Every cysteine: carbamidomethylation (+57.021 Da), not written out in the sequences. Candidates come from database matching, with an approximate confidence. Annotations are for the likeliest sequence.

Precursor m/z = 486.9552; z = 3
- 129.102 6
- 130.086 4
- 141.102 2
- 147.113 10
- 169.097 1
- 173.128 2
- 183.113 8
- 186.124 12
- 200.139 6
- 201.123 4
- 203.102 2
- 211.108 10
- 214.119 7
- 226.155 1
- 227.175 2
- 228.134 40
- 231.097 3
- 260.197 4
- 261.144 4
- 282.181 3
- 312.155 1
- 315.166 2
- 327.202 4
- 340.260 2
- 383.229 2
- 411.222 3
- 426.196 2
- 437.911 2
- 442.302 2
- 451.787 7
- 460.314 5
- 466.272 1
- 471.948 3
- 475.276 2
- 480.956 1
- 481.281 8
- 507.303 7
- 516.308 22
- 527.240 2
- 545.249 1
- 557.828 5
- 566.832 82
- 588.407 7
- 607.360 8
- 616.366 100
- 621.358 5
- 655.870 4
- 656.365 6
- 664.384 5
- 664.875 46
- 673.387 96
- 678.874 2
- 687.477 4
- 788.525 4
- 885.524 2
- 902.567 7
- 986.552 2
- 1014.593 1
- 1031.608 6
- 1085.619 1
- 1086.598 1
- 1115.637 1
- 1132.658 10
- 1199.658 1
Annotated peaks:
147.113 y1
260.197 y2
460.314 y4
588.407 y5
687.477 y6
788.525 y7
902.567 y8
451.787 y8^2+
1031.608 y9
516.308 y9^2+
1132.658 y10
566.832 y10^2+
616.366 y11^2+
673.387 y12^2+
228.134 b2
327.202 b3
1199.658 b11
129.102 y1-H2O
130.086 y1-NH3
442.302 y4-H2O
507.303 y9-H2O^2+
1115.637 y10-NH3
557.828 y10-H2O^2+
607.360 y11-H2O^2+
664.384 y12-H2O^2+
664.875 y12-NH3^2+
211.108 b2-NH3
411.222 b4-NH3
200.139 a2
480.956 precursor-H2O^3+
481.281 precursor-NH3^3+
173.128 internal-VT-CO
183.113 internal-VT-H2O
186.124 internal-NV-CO
201.123 internal-VT
203.102 internal-TE-CO
214.119 internal-NV
227.175 internal-LL
231.097 internal-TE
315.166 internal-NVT
Candidate peptides:
* INVTENTVKSLLK - 99%
Precursor mass error: -1.1 ppm
Bonds covered: 11 of 12
Neutral mass: 1457.844 Da

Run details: Conditions of this sample: run type: standard. The technique used to fragment the peptides was HCD. These are synthetic peptides, not a digest.